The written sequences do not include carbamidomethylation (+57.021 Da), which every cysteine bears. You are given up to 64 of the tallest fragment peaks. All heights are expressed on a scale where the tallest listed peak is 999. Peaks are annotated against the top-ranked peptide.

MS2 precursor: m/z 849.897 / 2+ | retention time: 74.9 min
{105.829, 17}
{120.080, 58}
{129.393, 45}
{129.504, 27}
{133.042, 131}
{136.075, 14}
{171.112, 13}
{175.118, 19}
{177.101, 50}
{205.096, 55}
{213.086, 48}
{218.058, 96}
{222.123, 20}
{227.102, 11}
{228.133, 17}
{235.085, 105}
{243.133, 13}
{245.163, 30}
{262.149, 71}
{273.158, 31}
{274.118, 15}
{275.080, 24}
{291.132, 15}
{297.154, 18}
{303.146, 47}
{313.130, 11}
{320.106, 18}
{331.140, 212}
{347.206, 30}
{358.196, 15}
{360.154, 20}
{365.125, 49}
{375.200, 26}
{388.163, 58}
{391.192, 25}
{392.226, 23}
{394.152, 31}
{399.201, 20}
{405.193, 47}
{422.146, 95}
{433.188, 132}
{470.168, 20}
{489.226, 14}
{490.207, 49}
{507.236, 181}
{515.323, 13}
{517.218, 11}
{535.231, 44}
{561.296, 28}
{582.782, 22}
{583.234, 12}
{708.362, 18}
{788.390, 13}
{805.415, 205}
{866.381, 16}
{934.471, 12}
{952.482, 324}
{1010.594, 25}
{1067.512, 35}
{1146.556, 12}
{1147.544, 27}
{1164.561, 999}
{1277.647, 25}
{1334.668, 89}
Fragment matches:
y1 175.118
y2 262.149
y3 391.192
y5 561.296
y6 708.362
y7 805.415
y8 952.482
y9 1067.512
y10 1164.561
y10^2 582.782
y11 1277.647
y12 1334.668
b2 205.096
b3 365.125
b4 422.146
b5 535.231
y7-NH3 788.390
y8-H2O 934.471
y10-H2O 1146.556
y10-NH3 1147.544
b5-H2O 517.218
a2 177.101
a4 394.152
a5 507.236
GL internal 171.112
PD internal 213.086
CG internal 218.058
LE internal 243.133
CGL internal 331.140
PDF internal 360.154
immonium F 120.080
immonium C(cam) 133.042
Best match: GFCGLPDFPFGLESR 0.99
PTMs: only the fixed ones
Molecular formula: C78H111N19O22S
Matched intensity: 76%
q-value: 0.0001
From protein: Betaine--homocysteine S-methyltransferase 1-like isoform X1 (LOC116297504, A0A6P8I1E8)
Location: 257-271
Order not shown by the fragments: G1-F2, G11-L12

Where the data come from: The biological material was derived from Actinia fragacea. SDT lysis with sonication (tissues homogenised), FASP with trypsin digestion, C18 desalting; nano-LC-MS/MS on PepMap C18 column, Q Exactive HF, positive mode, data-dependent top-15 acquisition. The sample: extract: SDT buffer protein extract, trypsin digest. Peptides were generated by digestion with trypsin. The measurements used Q Exactive HF as the mass spectrometer and HCD for fragmentation.